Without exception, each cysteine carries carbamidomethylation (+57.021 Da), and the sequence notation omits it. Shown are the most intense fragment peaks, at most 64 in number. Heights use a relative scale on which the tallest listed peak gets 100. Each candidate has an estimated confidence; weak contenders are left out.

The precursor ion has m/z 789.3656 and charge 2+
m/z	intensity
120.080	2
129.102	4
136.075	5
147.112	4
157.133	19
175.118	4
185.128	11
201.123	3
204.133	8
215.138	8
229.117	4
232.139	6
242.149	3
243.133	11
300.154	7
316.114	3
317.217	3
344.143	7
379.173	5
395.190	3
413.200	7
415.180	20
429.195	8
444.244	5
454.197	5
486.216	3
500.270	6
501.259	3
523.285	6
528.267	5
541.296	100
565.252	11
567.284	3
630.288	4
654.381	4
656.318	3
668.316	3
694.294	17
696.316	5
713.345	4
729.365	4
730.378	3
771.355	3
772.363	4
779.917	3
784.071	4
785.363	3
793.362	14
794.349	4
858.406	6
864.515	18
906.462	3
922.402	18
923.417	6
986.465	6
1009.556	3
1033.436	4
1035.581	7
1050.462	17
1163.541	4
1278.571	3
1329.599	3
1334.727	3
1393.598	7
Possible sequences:
  AIDDLQEVEWM[Oxidation]GR, probability 0.99
Molecular formula: C67H104N18O24S
Monoisotopic mass: 1576.7192 Da
Precursor mass error: -1.6 ppm
Cleavages seen: 11 of 12
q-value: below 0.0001
Residues the ladder does not order: A1-I2
What each peak is: a2 = 157.133, y1 = 175.118, b2 = 185.128, y2 = 232.139, b3 = 300.154, internal IDD = 344.143, y3 = 379.173, b4 = 415.180, internal DLQE = 486.216, a5 = 500.270, b5 = 528.267, y4 = 565.252, b6 = 656.318, y5 = 694.294, y6-CH4SO = 729.365, b7 = 785.363, y6 = 793.362, y7-CH4SO = 858.406, y7 = 922.402, y8-CH4SO = 986.465, y8-NH3 = 1033.436, y8 = 1050.462, y9 = 1163.541, y10 = 1278.571, y11-CH4SO = 1329.599, y11 = 1393.598

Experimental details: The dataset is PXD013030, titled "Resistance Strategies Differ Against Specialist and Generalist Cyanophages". Sample conditions: organism: Synechococcus; treatment: cyanophage infection. Protease for the digest: trypsin. Instrument: Q Exactive (fragmentation by HCD).